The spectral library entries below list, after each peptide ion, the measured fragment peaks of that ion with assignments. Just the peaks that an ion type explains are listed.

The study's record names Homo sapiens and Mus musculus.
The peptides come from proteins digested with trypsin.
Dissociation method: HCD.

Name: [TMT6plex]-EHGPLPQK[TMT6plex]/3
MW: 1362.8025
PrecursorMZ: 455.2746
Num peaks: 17
110.071 365 imm. H
230.170 682 tag ion
248.639 403 b2²⁺
277.150 359 b3²⁺
292.684 70 y3-NH3²⁺
301.198 162 y3²⁺
325.676 181 b4²⁺
331.218 253 a1
359.214 305 b1
376.275 509 y1
468.276 841 a2
487.307 155 y2-NH3
496.271 221 b2
504.333 349 y2
525.295 56 a3
553.292 999 b3
601.386 616 y3
ID confidence: near certain, 99%

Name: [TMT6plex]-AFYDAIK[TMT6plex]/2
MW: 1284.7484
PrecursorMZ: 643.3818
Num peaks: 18
120.080 32 imm. F
136.075 41 imm. Y
230.169 999 tag ion
273.211 158 a1
301.206 292 b1
376.275 509 y1
420.280 55 a2
448.274 190 b2
489.358 131 y2
560.395 345 y3
583.340 39 a3
611.337 91 b3
675.422 128 y4
726.364 443 b4
797.402 206 b5
838.486 113 y5
910.482 113 b6
985.552 111 y6
ID confidence: near certain, 99%

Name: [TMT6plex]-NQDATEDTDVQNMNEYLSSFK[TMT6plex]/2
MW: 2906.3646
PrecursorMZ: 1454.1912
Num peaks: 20
230.170 728 tag ion
344.213 352 b1
376.275 457 y1
444.274 151 a2
472.270 186 b2
523.343 307 y2
587.298 999 b3
610.374 332 y3
658.334 263 b4
697.406 561 y4
759.379 198 b5
810.487 234 y5
888.424 193 b6
973.548 189 y6
1003.451 358 b7
1102.600 142 y7
1216.636 217 y8
1219.522 428 b9
1318.584 163 b10
1446.639 122 b11
ID confidence: near certain, 99%

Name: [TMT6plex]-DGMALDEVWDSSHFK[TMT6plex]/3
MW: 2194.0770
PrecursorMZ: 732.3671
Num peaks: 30
110.071 553 imm. H
120.080 91 imm. F
159.091 543 imm. W
225.098 106 internal SH
229.118 109 internal LD
230.169 630 tag ion
245.076 159 internal DE
285.135 121 internal HF
330.705 391 y3²⁺
345.195 155 b1
374.221 113 y4²⁺
376.275 878 y1
475.249 161 y6²⁺
523.342 999 y2
533.258 248 b3
559.779 105 y7-NH3²⁺
568.291 82 y7²⁺
568.789 93 y7²⁺ iso1
604.295 543 b4
660.401 348 y3
689.382 80 a5
717.379 263 b5
747.439 455 y4
832.406 767 b6
933.451 109 a7
949.491 316 y6
961.448 828 b7
1032.517 105 a8
1060.514 353 b8
1135.569 241 y7
ID confidence: near certain, 98%

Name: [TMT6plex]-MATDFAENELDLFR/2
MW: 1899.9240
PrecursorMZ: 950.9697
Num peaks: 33
120.081 107 imm. F
158.092 62 y1-NH3
175.119 489 y1
226.081 51 internal EN-H2O
230.170 999 tag ion
244.093 110 internal EN
305.160 151 y2-NH3
322.186 108 y2
333.216 290 a1
361.210 507 b1
404.251 97 a2
418.244 65 y3-NH3
432.247 299 b2
435.270 911 y3
533.288 156 b3
550.307 109 y4
648.320 694 b4
663.382 157 y5
795.387 245 b5
866.422 192 b6
889.444 54 y7-NH3
906.463 117 y7
907.467 131 y7 iso1
942.460 142 precursor-NH3²⁺
995.463 188 b7
1106.547 68 y9
1107.543 93 y9 iso1
1109.498 68 b8
1238.543 72 b9
1253.605 207 y10
1466.646 89 b11
1469.684 52 y12
1540.707 77 y13
ID confidence: near certain, 99%

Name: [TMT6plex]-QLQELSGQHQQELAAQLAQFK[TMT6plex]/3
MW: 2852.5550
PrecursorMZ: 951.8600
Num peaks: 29
110.070 497 imm. H
120.079 68 imm. F
230.169 999 tag ion
266.123 132 internal QH
330.229 78 a1
358.226 301 b1
376.273 492 y1
471.312 140 b2
523.342 376 y2
599.374 180 b3
625.840 151 b9²⁺
651.402 236 y3
689.867 250 b10²⁺
690.364 330 b10²⁺ iso1
722.435 358 y4
728.413 381 b4
753.893 160 b11²⁺
818.417 331 b12²⁺
818.916 457 b12²⁺ iso1
835.520 228 y5
841.497 251 b5
866.440 111 b13-NH3²⁺
874.957 169 b13²⁺
910.482 122 b14²⁺
928.528 142 b6
963.584 149 y6
1034.610 263 y7
1105.654 282 y8
1113.598 546 b8
ID confidence: near certain, 99%